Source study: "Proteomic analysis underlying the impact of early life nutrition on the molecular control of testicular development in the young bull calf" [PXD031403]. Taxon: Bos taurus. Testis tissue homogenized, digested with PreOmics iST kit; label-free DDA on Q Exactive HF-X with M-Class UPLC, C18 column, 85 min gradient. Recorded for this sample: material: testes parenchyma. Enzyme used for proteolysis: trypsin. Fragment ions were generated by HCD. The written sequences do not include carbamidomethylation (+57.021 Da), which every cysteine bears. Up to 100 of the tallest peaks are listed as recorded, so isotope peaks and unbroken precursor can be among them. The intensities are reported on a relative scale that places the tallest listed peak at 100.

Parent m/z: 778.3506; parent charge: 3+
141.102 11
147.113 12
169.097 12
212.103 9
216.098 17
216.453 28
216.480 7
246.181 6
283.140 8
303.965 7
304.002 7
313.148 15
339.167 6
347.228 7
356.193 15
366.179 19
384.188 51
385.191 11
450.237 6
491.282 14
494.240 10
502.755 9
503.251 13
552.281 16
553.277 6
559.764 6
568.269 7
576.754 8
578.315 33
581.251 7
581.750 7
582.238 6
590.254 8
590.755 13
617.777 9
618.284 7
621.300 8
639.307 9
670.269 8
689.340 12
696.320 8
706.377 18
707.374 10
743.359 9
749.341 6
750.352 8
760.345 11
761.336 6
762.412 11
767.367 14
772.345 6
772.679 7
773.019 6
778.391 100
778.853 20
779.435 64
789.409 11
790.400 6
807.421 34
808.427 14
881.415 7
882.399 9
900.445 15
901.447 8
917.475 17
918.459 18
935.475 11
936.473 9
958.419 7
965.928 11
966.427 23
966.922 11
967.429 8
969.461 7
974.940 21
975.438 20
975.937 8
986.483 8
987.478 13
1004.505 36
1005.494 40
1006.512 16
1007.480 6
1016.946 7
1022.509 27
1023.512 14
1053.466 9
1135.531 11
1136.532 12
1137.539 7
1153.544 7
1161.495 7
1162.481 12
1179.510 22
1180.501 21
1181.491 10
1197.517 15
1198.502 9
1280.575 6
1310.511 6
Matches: unknown
Neutral mass: 2332.030 Da